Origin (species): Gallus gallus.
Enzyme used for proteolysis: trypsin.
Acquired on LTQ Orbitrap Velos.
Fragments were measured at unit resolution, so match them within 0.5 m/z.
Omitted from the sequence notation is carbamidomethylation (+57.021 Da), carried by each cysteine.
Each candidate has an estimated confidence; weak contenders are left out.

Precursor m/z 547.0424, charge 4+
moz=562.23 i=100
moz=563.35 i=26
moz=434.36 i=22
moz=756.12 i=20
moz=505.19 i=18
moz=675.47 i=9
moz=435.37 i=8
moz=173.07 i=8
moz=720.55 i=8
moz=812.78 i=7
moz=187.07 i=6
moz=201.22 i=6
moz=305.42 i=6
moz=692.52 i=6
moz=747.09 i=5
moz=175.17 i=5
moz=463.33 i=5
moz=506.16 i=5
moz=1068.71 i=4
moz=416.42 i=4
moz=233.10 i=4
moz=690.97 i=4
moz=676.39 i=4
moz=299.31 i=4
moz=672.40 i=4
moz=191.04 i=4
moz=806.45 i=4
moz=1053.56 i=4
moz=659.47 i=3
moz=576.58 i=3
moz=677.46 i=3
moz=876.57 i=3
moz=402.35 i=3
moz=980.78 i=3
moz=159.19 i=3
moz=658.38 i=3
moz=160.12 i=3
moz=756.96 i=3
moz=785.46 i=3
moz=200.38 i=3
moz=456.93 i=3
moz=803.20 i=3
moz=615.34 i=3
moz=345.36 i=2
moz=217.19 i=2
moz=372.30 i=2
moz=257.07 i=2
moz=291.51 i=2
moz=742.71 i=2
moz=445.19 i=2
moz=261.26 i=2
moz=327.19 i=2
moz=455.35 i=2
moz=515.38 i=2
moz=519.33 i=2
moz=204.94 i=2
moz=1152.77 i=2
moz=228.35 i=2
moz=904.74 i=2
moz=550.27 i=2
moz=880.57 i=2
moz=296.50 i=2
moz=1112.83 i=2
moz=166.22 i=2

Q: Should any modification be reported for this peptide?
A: No reportable modification.

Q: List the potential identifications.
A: YYGLRKEWLIGMLGAESAK - very high, 99%

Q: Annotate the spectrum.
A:
305.42: y_3
434.36: y_4
505.19: y_5
562.23: y_6
675.47: y_7
806.45: y_8
327.19: b_2
756.12: b_12^2+
876.57: b_15^2+
201.22: y_2-17
658.38: y_7-17
299.31: a_2
159.19: imm. W
435.37: y_4 isotope
506.16: y_5 isotope
563.35: y_6 isotope
676.39: y_7 isotope